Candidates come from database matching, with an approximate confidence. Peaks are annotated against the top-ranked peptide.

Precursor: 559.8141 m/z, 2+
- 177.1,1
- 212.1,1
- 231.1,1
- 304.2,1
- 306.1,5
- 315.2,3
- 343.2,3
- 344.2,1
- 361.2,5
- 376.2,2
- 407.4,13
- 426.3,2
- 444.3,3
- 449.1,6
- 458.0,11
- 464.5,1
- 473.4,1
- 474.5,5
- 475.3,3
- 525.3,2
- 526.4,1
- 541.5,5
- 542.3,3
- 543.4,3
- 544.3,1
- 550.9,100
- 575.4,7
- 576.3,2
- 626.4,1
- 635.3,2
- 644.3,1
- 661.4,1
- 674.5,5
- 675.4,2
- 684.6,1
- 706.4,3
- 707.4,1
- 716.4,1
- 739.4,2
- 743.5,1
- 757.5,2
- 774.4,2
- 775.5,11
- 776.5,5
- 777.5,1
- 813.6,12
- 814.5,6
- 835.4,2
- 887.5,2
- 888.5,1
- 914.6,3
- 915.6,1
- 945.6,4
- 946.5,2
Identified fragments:
mz,ion
813.6,y8
407.4,y8++
914.6,y9 +T
458.0,y9++
306.1,b3 +GFT
814.5,b8
550.9,parent-H2O++
915.6,y9 isotope
ID: GFTPQLVAGTK
Confidence: 0.90
Alternative assignments: none in contention
Cleavages seen: 3 of 10
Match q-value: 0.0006
Protein match: Uncharacterized protein (CHLRE_06g280050v5, A0A2K3DPK1)
Location: 677-687
Taxon: Chlamydomonas reinhardtii
Precursor neutral mass: 1117.614 Da

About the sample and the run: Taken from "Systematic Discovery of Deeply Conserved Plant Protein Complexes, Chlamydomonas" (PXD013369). The sample is from Chlamydomonas reinhardtii. Digested with trypsin. Fragment tolerance: 0.5 m/z.